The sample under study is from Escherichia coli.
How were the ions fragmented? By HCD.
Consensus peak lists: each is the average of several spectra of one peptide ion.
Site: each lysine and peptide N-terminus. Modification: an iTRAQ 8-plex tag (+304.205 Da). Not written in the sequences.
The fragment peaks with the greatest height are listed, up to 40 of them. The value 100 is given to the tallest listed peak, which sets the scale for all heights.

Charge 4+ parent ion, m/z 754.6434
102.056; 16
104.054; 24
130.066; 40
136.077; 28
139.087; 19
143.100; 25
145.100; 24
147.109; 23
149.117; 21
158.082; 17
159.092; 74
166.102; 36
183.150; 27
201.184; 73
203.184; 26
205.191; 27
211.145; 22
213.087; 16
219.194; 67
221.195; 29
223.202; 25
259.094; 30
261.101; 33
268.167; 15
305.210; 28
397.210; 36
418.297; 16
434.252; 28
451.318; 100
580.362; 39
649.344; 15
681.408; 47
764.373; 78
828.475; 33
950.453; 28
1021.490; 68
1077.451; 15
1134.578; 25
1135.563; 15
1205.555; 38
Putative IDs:
* ESGADWAINNSQTPLGEIFTEK, probability 90%
Elemental formula: C119[13C]14H207N33[15N]2O44 | Cleavages seen: 10 of 21 | Protein match: Starvation-sensing protein RspB (rspB, P38105) | Taxon: Escherichia coli | Residues whose order the peaks leave open: S2-A4, N9-I18
Fragment ions:
- Imm-E, 102.056
- Imm-W, 159.092
- int. PLG, 268.167
- intact tag, 305.210
- int. PLGE, 397.210
- b1, 434.252
- y1, 451.318
- y2, 580.362
- b4, 649.344
- y3, 681.408
- b5, 764.373
- y4, 828.475
- b6, 950.453
- b7, 1021.490
- b8, 1134.578
- b8 M+1, 1135.563